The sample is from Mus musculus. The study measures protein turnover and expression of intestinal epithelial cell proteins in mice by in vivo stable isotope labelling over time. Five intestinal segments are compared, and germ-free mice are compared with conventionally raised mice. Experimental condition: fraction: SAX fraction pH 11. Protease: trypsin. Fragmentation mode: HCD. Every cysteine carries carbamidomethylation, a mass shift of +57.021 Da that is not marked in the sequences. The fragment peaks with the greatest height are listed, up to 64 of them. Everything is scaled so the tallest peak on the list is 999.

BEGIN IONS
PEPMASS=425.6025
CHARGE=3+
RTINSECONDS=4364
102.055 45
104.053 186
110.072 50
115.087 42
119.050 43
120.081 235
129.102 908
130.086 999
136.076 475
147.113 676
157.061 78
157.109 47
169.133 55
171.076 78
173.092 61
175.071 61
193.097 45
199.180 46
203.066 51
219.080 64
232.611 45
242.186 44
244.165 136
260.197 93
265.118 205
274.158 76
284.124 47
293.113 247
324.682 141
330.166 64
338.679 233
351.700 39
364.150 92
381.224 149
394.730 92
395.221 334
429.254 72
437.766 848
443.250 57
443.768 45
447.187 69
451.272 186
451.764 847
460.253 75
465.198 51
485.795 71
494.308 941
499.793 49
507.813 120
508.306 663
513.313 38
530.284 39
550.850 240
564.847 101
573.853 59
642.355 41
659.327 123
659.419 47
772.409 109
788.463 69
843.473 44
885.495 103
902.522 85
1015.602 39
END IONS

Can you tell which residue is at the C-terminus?
Lysine, i.e. K.

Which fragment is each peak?
130.086 [y1-NH3] | 129.102 [y1-H2O] | 451.764 [b7++] | 147.113 [y1] | 508.306 [b8++] | 136.076 [Y immonium] | 395.221 [b6++] | 550.850 [y9-H2O++] | 338.679 [b5++] | 659.327 [b5-NH3] | 772.409 [b6-NH3] | 885.495 [b7-NH3] | 564.847 [b9++] | 260.197 [y2] | 902.522 [b7] | 274.158 [b4++] | 330.166 [b5-NH3++] | 443.250 [b7-NH3++] | 499.793 [b8-NH3++] | 102.055 [E immonium] | 242.186 [y2-H2O] | 530.284 [b4-NH3] | 1015.602 [b8]

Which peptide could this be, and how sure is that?
RAYRELLLLK
Match probability: 99%

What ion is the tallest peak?
For m/z 130.086, the assignment is y1-NH3: the last residue (K), charge 1+ after loss of ammonia.

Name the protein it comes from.
Mitogen-activated protein kinase 13 (Mapk13, Q9Z1B7), residues 68 to 77.